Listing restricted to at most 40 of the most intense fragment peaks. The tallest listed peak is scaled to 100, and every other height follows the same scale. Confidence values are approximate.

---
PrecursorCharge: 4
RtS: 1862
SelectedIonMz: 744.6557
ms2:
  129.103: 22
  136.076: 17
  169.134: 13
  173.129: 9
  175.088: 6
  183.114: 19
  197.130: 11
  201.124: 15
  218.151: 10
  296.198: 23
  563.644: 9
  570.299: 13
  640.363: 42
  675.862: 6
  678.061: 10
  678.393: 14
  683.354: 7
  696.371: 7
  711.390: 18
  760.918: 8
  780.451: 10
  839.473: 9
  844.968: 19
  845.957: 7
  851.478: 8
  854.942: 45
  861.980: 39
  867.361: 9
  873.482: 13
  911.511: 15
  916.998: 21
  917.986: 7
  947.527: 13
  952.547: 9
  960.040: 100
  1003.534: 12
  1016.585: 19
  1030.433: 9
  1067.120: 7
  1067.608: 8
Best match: no reliable match

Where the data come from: organism=Acididesulfobacillus acetoxydans. Recorded for this sample: strain: DSM 29876; material: cells; medium: anoxic basal medium with glycerol and yeast extract; time: mid-exponential phase; treatment: sulfate as electron acceptor (20 mM sulfate). Digestion was done with trypsin. Acquisition: HCD on Orbitrap Exploris 480.